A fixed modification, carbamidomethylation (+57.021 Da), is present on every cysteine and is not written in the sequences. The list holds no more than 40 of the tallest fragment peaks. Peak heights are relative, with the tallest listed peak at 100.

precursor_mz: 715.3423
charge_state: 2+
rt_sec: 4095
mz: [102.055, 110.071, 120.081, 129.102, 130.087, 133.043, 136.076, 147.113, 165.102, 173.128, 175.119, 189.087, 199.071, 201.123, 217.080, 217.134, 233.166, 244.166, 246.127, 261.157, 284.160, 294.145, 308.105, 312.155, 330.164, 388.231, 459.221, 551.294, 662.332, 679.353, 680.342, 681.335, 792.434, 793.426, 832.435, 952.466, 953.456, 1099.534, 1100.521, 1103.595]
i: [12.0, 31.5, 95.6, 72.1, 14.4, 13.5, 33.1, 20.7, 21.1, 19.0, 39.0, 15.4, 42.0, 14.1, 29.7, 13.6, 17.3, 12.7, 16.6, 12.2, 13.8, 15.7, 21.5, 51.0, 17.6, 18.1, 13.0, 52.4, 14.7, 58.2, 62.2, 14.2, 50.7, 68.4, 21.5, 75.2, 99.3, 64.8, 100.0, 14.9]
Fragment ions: 175.119 y1, 388.231 y3, 551.294 y4, 680.342 y5, 793.426 y6, 953.456 y7, 1100.521 y8, 217.080 b2, 330.164 b3, 199.071 b2-H2O, 312.155 b3-H2O, 459.221 b4-H2O, 102.055 a1, 189.087 a2, 173.128 int(SI-CO), 201.123 int(SI), 308.105 int(FC), 120.081 imm F, 133.043 imm C(cam), 136.076 imm Y
Candidates, best first:
1. ESIFCIQ(+0.98)YNVR 0.80
2. ESIFCIQYNVR selected as M+1 0.15
The extra dalton could be deamidation or an isotope peak.

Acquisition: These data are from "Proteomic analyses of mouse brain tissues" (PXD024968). The sample was obtained from Mus musculus. The proteins had been digested by trypsin. MS2 spectra: HCD, acquired on Q Exactive HF.